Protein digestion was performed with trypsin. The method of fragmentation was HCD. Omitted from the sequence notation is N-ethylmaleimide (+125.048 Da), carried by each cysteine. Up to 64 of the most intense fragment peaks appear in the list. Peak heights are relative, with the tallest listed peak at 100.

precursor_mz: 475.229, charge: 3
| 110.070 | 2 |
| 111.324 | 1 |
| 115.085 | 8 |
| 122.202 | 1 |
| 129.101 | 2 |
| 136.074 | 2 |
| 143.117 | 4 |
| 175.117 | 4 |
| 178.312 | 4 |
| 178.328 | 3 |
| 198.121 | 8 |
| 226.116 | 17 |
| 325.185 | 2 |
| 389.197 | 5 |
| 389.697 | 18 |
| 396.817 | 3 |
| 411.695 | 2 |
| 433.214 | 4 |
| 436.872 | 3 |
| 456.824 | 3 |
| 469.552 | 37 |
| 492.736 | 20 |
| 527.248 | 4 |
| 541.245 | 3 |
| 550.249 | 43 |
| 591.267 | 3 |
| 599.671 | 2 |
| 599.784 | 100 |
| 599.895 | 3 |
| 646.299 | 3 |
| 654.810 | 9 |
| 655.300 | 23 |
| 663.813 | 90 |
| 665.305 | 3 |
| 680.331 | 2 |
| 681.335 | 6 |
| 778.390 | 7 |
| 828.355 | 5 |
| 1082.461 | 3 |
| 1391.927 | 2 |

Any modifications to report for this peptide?
No reportable modification.

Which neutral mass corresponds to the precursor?
A neutral mass of 1422.665 Da follows from (m/z − 1.00728) × 3.

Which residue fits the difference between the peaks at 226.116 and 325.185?
It works out to 99.069, which fits valine (V) (residue mass 99.068).

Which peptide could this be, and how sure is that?
PQVDRYTMNSGR (99%)

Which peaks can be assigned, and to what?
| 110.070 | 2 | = ?
| 111.324 | 1 | = ?
| 115.085 | 8 | = ?
| 122.202 | 1 | = ?
| 129.101 | 2 | = ?
| 136.074 | 2 | = imm(Y)
| 143.117 | 4 | = ?
| 175.117 | 4 | = y1
| 178.312 | 4 | = ?
| 178.328 | 3 | = ?
| 198.121 | 8 | = a2
| 226.116 | 17 | = b2
| 325.185 | 2 | = b3
| 389.197 | 5 | = ?
| 389.697 | 18 | = ?
| 396.817 | 3 | = ?
| 411.695 | 2 | = ?
| 433.214 | 4 | = y4
| 436.872 | 3 | = ?
| 456.824 | 3 | = ?
| 469.552 | 37 | = precursor-NH3+++
| 492.736 | 20 | = y8++
| 527.248 | 4 | = ?
| 541.245 | 3 | = y9-H2O++
| 550.249 | 43 | = y9++
| 591.267 | 3 | = y10-NH3++
| 599.671 | 2 | = ?
| 599.784 | 100 | = y10++
| 599.895 | 3 | = ?
| 646.299 | 3 | = ?
| 654.810 | 9 | = y11-H2O++
| 655.300 | 23 | = y11-NH3++
| 663.813 | 90 | = y11++
| 665.305 | 3 | = y6
| 680.331 | 2 | = ?
| 681.335 | 6 | = ?
| 778.390 | 7 | = ?
| 828.355 | 5 | = ?
| 1082.461 | 3 | = y9-NH3
| 1391.927 | 2 | = ?

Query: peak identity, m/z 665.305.
m/z 665.305 is identified as y6, representing the last 6 residues (TMNSGR), charge 1+.

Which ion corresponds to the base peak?
You are looking at y10++ at m/z 599.784, which corresponds to the last 10 residues (VDRYTMNSGR), charge 2+.